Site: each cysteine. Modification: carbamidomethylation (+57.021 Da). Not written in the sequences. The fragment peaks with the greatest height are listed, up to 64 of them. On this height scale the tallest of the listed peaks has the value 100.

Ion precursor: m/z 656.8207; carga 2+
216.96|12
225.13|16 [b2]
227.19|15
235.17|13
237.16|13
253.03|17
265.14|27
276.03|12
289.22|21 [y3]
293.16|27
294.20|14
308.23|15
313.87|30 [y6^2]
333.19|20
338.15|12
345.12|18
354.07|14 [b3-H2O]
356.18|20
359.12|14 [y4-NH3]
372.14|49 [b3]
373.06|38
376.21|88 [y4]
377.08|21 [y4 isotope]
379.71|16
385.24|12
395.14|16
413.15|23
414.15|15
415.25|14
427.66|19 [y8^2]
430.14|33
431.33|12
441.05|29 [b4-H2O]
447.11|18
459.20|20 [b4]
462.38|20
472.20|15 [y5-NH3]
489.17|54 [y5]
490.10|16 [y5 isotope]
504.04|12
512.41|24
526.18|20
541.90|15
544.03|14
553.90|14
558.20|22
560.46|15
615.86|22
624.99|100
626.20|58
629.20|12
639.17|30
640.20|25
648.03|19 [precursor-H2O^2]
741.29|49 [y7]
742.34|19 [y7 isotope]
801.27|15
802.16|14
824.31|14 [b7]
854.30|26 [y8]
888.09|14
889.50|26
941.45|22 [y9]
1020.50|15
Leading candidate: [Gln->pyro-Glu]-QLM[Oxidation]SLDHISGGR (0.99)
Formula: C54H89N17O19S | Calculated monoisotopic mass: 1311.6241 Da | Precursor error: +2.1 ppm | Backbone bonds with an ion: 8 of 11 | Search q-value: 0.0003 | Taxon: Bacillus subtilis | Neutral mass: 1311.627 Da | Residues whose order the peaks leave open: Q1-L2, G10-R12

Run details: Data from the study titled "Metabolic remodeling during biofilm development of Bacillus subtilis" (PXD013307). This one is from Bacillus subtilis subsp. subtilis NCIB 3610 = ATCC 6051 = DSM 10. Conditions of this sample: strain: NCIB 3610; material: pellicle biofilm cells; time: 32 h. The sample was digested using trypsin. The fragmentation method was HCD. Fragments were measured at unit resolution, so match them within 0.5 m/z.